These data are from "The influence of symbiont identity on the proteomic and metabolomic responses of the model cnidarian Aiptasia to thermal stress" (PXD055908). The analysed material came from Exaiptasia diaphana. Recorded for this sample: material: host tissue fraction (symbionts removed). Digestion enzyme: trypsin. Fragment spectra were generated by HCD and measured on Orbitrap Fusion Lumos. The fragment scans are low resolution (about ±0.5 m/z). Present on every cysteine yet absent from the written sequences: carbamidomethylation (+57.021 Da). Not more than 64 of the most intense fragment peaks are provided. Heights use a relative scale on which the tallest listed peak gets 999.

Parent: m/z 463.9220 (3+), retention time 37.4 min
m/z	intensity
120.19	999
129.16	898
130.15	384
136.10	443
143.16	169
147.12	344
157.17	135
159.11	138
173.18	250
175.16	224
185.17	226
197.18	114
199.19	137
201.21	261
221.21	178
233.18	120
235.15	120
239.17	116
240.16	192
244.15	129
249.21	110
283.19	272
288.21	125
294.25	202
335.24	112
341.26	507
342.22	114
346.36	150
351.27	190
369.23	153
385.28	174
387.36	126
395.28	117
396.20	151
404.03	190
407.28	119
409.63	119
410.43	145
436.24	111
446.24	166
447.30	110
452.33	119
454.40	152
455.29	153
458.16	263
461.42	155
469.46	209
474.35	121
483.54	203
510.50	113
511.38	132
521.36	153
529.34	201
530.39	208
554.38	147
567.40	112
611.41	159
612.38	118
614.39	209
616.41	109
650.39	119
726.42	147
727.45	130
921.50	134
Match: QKLVDDHFLFK
Posterior probability: 99%
Not ruled out: none in contention
Theoretical neutral mass: 1388.7452 Da
Error: -0.8 ppm
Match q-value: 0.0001
From protein: Arginine kinase (A0A913WVJ4)
Position in protein: 535-545
Ion assignments: immonium F (120.19); b2²⁺ or y1-H2O (129.16); y1 (147.12); b2-H2O (239.17); b2-NH3 (240.16); y2 (294.25); y8³⁺ or b6-H2O²⁺ (341.26); y5²⁺ (346.36); y6²⁺ (404.03); y3 (407.28); b4-NH3 or y7-H2O²⁺ (452.33); p-H2O³⁺ (458.16); y7²⁺ (461.42); b4 (469.46); y4 (554.38); y7 (921.50)